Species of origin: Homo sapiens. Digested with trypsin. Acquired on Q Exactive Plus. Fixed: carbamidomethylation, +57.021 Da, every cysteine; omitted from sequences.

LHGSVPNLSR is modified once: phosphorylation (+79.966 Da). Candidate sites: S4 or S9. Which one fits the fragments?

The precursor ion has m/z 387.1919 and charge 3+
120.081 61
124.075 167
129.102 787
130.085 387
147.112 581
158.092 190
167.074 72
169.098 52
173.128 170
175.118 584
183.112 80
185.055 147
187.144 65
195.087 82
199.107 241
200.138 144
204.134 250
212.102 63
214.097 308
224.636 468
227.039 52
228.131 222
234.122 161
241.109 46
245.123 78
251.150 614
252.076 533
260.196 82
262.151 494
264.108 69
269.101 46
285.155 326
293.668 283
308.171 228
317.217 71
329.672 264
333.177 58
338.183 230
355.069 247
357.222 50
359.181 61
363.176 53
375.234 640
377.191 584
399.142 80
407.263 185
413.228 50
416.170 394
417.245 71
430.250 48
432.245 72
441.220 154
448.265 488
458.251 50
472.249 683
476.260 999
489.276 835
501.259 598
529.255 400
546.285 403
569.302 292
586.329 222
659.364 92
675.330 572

The modification is on S4: LHGS[Phospho]VPNLSR. Ion(s) y2 at 262.151, y3 at 375.234 and y4 at 489.276: match for S4, no match for S9.

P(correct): 99%
Annotated peaks:
y1-NH3	158.09
y1	175.12
internal HG	195.09
internal NL-CO	200.14
internal PN	212.10
internal NL	228.13
y2-NH3	245.12
b2	251.15
y2	262.15
y5-NH3(2+)	285.16
y5(2+)	293.67
b3	308.17
y3-H2O	357.22
y3	375.23
b4-H3PO4	377.19
y4-NH3	472.25
b5-H3PO4	476.26
y4	489.28
y5-NH3	569.30
y5	586.33